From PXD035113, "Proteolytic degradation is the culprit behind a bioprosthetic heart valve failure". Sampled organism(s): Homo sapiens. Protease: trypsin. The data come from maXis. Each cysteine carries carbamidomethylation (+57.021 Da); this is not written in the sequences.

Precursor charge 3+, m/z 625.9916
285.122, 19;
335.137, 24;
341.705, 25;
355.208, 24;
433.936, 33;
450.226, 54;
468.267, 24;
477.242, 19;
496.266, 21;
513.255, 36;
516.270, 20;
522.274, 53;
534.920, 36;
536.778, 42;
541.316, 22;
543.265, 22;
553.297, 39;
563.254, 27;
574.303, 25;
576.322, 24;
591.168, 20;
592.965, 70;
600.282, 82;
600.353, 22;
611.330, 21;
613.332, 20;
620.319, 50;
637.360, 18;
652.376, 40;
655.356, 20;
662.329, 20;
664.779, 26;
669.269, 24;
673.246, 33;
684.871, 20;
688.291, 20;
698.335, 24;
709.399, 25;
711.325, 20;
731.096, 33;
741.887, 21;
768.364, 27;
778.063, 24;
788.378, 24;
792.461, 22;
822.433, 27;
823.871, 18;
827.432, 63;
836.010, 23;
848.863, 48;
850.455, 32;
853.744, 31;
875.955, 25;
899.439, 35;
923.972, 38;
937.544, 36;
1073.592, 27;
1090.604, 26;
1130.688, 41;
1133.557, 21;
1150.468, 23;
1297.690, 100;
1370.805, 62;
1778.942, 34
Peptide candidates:
* VGS[Dehydrated]PNAAVLWLWSSHNR - very low
Precursor neutral mass: 1874.953 Da
Annotated peaks:
285.122, 19 n/a;
335.137, 24 n/a;
341.705, 25 n/a;
355.208, 24 n/a;
433.936, 33 n/a;
450.226, 54 y7++;
468.267, 24 n/a;
477.242, 19 n/a;
496.266, 21 n/a;
513.255, 36 y4;
516.270, 20 n/a;
522.274, 53 n/a;
534.920, 36 n/a;
536.778, 42 n/a;
541.316, 22 n/a;
543.265, 22 y8++;
553.297, 39 n/a;
563.254, 27 n/a;
574.303, 25 n/a;
576.322, 24 n/a;
591.168, 20 n/a;
592.965, 70 y16+++;
600.282, 82 y5;
600.353, 22 n/a;
611.330, 21 n/a;
613.332, 20 n/a;
620.319, 50 parent-NH3+++;
637.360, 18 n/a;
652.376, 40 n/a;
655.356, 20 n/a;
662.329, 20 n/a;
664.779, 26 n/a;
669.269, 24 n/a;
673.246, 33 n/a;
684.871, 20 y11++;
688.291, 20 n/a;
698.335, 24 n/a;
709.399, 25 n/a;
711.325, 20 n/a;
731.096, 33 n/a;
741.887, 21 n/a;
768.364, 27 y6-H2O;
778.063, 24 n/a;
788.378, 24 n/a;
792.461, 22 n/a;
822.433, 27 n/a;
823.871, 18 n/a;
827.432, 63 n/a;
836.010, 23 n/a;
848.863, 48 n/a;
850.455, 32 n/a;
853.744, 31 n/a;
875.955, 25 n/a;
899.439, 35 y7;
923.972, 38 n/a;
937.544, 36 n/a;
1073.592, 27 b11-NH3;
1090.604, 26 b11;
1130.688, 41 n/a;
1133.557, 21 n/a;
1150.468, 23 n/a;
1297.690, 100 y10;
1370.805, 62 n/a;
1778.942, 34 n/a